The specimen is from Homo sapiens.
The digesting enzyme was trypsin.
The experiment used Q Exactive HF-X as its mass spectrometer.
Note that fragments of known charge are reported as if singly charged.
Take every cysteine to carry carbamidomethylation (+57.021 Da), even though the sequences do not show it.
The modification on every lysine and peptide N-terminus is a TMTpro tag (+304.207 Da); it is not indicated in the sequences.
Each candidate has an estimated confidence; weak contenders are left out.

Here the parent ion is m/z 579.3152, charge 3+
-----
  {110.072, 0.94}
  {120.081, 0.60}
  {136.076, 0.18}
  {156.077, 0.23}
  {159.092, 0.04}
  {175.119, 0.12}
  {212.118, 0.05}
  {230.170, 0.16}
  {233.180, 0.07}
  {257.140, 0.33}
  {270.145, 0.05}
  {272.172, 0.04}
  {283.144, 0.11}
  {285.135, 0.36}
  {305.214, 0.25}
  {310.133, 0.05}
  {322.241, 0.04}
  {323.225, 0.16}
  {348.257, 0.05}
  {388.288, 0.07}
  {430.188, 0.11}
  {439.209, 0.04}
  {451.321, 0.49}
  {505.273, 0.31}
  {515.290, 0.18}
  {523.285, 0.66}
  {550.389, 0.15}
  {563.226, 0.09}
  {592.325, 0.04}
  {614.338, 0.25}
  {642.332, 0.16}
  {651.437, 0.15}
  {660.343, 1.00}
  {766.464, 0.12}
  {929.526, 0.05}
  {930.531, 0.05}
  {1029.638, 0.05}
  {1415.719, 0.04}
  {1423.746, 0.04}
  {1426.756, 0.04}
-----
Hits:
- W[+31.9898]HFYDTVK (confidence 0.90)
Modifications: dioxidation on W1
Monoisotopic mass: 1734.9227 Da
Intensity explained: 71%
Cleavages seen: 7 of 7
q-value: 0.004
Taxon: Homo sapiens
Observed mass: 1734.924 Da
Identified fragments: {"H immonium": 110.072, "F immonium": 120.081, "Y immonium": 136.076, "W immonium": 159.092, "int(HF-CO)": 257.140, "int(HF)": 285.135, "intact tag": 305.214, "y1+": 451.321, "b1+": 523.285, "y2+": 550.389, "int(HFYD)": 563.226, "b2-H2O+": 642.332, "y3+": 651.437, "b2+": 660.343, "y4+": 766.464, "y5+": 929.526, "y5+ iso1": 930.531}